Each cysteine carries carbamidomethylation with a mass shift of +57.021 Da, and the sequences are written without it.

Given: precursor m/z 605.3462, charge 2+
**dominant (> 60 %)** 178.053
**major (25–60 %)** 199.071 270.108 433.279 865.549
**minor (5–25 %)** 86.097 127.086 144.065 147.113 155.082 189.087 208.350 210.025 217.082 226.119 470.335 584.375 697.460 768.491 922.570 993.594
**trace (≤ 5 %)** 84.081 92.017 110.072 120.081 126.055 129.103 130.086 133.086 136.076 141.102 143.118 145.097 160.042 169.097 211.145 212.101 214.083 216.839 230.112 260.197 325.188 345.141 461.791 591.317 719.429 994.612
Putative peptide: DTAGPAINPLIK (0.99)
Modifications: none
Chemical formula: C54H92N14O17
Monoisotopic mass: 1208.6765 Da
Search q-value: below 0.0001
From protein: K(+)-insensitive pyrophosphate-energized proton pump (hppA, A0A9R0P7C9)
Observed mass: 1208.678 Da
Residues whose order the peaks leave open: D1-T2, P9-L10
Fragment matches: 147.113 = y1; 260.197 = y2; 470.335 = y4; 584.375 = y5; 697.460 = y6; 768.491 = y7; 865.549 = y8; 433.279 = y8²⁺; 922.570 = y9; 461.791 = y9²⁺; 217.082 = b2; 345.141 = b4; 129.103 = y1-H2O; 130.086 = y1-NH3; 199.071 = b2-H2O; 270.108 = b3-H2O; 189.087 = a2; 127.086 = internal-GP-CO; 141.102 = internal-PA-CO; 155.082 = internal-GP; 169.097 = internal-PA; 211.145 = internal-PL; 212.101 = internal-NP; 226.119 = internal-AGP; 230.112 = internal-TAG; 325.188 = internal-INP; 84.081 = immonium K-NH3; 86.097 = immonium L/I

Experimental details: The sample is from Amycolatopsis mediterranei S699. The sample: material: cells. enzyme=trypsin. Recorded on Q Exactive.